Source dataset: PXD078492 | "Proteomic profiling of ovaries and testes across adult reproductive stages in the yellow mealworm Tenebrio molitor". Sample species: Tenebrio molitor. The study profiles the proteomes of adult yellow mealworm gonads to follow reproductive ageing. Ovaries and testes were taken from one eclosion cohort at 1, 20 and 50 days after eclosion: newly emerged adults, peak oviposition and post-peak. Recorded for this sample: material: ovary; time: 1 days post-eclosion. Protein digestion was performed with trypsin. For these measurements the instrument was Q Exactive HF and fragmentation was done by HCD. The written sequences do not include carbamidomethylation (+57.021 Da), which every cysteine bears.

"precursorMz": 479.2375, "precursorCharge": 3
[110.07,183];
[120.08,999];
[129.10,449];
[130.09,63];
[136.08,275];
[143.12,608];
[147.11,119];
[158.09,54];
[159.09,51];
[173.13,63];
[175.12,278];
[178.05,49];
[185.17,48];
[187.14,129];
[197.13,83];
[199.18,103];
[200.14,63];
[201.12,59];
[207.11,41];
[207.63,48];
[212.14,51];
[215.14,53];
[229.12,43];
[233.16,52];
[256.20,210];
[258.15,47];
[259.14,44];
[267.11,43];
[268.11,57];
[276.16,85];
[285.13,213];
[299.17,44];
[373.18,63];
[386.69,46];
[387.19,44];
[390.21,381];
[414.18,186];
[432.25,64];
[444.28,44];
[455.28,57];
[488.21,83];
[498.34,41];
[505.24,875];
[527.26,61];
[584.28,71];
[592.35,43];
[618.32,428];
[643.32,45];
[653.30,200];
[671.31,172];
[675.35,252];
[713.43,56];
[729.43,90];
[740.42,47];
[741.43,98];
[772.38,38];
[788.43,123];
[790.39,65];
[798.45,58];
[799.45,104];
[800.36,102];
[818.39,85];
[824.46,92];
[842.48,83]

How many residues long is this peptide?
Residues: 12.

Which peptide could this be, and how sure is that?
FHELGSFLDNTR (high)

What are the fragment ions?
120.08,imm. F
505.24,y4
618.32,y5
390.21,y3
175.12,y1
285.13,b2
653.30,b6-18
414.18,b3
110.07,imm. H
671.31,b6
818.39,b7
488.21,y4-17
584.28,b5
790.39,a7
373.18,y3-17
527.26,b4
201.12,internal LD-28
158.09,y1-17
258.15,internal LGS
643.32,a6
387.19,internal ELGS
259.14,y2-17
229.12,internal LD
267.11,internal HE